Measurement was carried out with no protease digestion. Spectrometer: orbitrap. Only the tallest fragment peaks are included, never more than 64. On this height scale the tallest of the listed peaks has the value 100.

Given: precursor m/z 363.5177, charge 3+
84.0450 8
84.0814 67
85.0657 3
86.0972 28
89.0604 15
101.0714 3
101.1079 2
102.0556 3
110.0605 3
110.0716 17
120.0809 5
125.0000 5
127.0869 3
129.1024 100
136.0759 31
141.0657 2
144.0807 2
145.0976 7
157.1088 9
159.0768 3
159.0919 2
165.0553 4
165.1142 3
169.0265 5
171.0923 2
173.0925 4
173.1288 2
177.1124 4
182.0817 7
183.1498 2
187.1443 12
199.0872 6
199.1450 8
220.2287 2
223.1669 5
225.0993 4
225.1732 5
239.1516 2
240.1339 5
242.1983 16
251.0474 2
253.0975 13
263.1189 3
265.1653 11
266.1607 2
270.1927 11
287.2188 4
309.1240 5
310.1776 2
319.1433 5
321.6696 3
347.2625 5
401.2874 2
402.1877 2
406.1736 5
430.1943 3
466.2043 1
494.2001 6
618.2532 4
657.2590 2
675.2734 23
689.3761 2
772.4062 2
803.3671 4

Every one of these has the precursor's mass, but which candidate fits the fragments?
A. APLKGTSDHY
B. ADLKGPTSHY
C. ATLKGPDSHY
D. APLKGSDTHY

C. Tally of matched b and y ions: 2 for A, 3 for B, 8 for C and 2 for D.

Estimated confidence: 99%
Marked peaks: 182.0817 -> y1; 319.1433 -> y2; 406.1736 -> y3; 618.2532 -> y5; 675.2734 -> y6; 803.3671 -> y7; 402.1877 -> y7++; 173.0925 -> b2; 657.2590 -> y6-H2O; 145.0976 -> a2; 84.0814 -> K-NH3 immonium; 86.0972 -> L/I immonium; 101.1079 -> K immonium; 110.0716 -> H immonium; 136.0759 -> Y immonium